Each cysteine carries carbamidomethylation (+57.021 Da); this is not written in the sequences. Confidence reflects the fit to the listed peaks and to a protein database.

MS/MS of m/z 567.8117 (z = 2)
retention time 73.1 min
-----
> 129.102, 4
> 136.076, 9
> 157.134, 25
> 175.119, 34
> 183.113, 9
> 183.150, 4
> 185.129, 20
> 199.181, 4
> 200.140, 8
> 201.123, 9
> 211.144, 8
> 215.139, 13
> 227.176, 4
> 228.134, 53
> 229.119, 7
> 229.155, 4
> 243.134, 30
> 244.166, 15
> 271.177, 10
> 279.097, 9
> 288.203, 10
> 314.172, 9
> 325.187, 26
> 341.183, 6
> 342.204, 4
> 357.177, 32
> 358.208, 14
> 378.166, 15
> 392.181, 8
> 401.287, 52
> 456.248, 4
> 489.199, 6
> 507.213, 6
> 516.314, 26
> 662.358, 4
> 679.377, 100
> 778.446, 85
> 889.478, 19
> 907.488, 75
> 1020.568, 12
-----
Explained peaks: 175.12 is y1, 288.20 is y2, 401.29 is y3, 516.31 is y4, 679.38 is y5, 778.45 is y6, 907.49 is y7, 1020.57 is y8, 228.13 is b2, 357.18 is b3, 456.25 is b4, 271.18 is y2-NH3, 889.48 is y7-H2O, 200.14 is a2, 199.18 is internal LI-CO, 201.12 is internal EV-CO, 215.14 is internal LE-CO, 227.18 is internal LI, 229.12 is internal EV, 243.13 is internal LE, 279.10 is internal YD, 342.20 is internal LEV, 378.17 is internal VYD, 392.18 is internal EVY, 136.08 is imm(Y)
Sequence: (+43.01)-ALEVYDLIR, confident, 99%
Mods: carbamylation on the N-terminus; Elemental formula: C51H83N13O16; Cleavages seen: 8 of 8; Source protein: Cytosolic iron-sulfur assembly component 2A (CIAO2A, Q9H5X1); Taxon: Homo sapiens; Observed mass: 1133.609 Da; Order not fixed by the main ion series: none

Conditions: organism=Homo sapiens. Sample details: clinical group: histologically normal; time: adult; material: monocytes; extract: basic reversed-phase peptide fractionation; method: basic reversed-phase fractionation, LTQ Orbitrap Elite; fraction: 27. Proteins were digested with trypsin. Precursor fragmentation: HCD.